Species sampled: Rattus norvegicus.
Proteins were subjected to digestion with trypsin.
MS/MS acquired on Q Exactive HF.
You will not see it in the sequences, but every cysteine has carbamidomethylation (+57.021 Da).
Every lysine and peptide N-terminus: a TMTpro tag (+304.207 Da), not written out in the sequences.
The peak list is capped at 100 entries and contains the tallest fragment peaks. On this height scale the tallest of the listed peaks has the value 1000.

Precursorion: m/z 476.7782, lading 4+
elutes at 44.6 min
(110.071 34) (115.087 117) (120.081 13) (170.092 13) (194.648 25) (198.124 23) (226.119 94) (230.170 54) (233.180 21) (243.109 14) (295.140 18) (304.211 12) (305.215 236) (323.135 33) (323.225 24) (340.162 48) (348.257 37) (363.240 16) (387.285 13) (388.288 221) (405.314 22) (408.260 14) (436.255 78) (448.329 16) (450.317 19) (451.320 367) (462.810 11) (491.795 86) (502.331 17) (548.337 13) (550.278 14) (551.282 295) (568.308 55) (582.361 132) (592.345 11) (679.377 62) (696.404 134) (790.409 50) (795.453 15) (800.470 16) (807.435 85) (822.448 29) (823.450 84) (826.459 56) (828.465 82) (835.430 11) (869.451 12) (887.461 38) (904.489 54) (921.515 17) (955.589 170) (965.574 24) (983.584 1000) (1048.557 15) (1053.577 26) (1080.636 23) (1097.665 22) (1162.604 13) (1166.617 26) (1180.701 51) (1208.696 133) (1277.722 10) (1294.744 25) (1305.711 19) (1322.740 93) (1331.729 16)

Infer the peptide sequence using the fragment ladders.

Precursor m/z 476.7782, charge 4+, neutral mass 1903.084 Da.

y series | from C-terminus | start H2O + H+ (19.018):
y1 451.320: +432.302 = K(+304.21)
y2 582.361: +131.041 = M
y3 696.404: +114.043 = N
y5 921.515: +225.111 = perhaps P + Q (order unknown)
Mass difference, last y ion to MH+: 982.58 = an open gap

The b-ion series, read from the N-terminus, with a start of 1.007 (one proton):
b1 436.255: +435.248 = M with the terminal +304.21
b2 551.282: +115.027 = D
b3 983.584: +432.302 = K(+304.21)
b4 1080.636: +97.052 = P
b5 1208.696: +128.060 = Q
b6 1322.740: +114.044 = N
Delta (MH+ - H2O - last b): 563.34 = perhaps K(+304.21) + M (order unknown)

The match is MDKPQNMK (calculated mass 1903.084 Da).

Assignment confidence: very high
Peak identities: 451.320: y1; 582.361: y2; 696.404: y3; 921.515: y5; 436.255: b1; 551.282: b2; 983.584: b3; 1080.636: b4; 1208.696: b5; 1322.740: b6; 679.377: y3-17; 807.435: y4-17; 904.489: y5-17; 965.574: b3-18; 1305.711: b6-17; 408.260: a1; 955.589: a3; 1180.701: a5; 1294.744: a6; 198.124: int. PQ-28; 226.119: int. PQ; 243.109: int. QN; 340.162: int. PQN; 548.337: int. DK; 305.215: intact tag